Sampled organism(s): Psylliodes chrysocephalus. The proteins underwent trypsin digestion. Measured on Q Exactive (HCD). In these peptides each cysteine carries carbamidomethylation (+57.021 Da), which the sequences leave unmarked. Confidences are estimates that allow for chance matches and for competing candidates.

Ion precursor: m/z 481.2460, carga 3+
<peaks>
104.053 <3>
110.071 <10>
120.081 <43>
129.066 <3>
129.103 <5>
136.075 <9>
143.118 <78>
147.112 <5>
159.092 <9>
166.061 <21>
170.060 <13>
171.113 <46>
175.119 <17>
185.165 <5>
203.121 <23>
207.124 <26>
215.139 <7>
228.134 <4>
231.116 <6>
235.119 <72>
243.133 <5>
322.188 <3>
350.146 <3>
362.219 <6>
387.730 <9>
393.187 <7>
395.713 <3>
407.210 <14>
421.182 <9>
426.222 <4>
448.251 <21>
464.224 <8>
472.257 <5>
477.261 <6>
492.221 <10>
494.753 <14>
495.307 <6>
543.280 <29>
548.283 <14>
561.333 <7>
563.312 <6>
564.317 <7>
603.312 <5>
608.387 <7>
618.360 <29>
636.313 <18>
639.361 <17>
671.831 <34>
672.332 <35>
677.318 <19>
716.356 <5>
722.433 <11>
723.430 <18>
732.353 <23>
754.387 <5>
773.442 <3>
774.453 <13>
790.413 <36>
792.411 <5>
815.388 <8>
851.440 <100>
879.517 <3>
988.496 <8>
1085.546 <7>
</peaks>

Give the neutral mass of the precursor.
1440.716 Da, calculated as (m/z − 1.00728) × 3.

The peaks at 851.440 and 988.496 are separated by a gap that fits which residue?
The observed gap, 137.056, agrees with the residue mass of histidine (H), 137.059.

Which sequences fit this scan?
* VAGEPHPDVAFFR | very high, 99%

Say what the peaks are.
851.440 is y7, 143.118 is a2, 235.119 is internal PH, 171.113 is b2, 120.081 is imm F, 672.332 is y12^2+i, 671.831 is y12^2, 543.280 is y9^2, 207.124 is internal PH-CO, 636.313 is y11^2, 639.361 is y5, 175.119 is y1, 494.753 is y8^2, 110.071 is imm H, 421.182 is internal GEPH, 988.496 is y8, 393.187 is b8-H2O^2, 1085.546 is y9, 754.387 is y6, 228.134 is b3, 426.222 is y7^2, 350.146 is internal HPD, 129.066 is internal AG, 322.188 is y2

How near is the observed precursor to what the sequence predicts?
From the calculated m/z, 481.2456, an error of +0.8 ppm follows.

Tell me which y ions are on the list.
y1, y2, y5, y6, y7, y8, y9, y11 and y12.

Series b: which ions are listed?
b2 and b3.

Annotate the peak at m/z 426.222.
The signal at m/z 426.222 is annotated y7^2: the last 7 residues (PDVAFFR), charge 2+.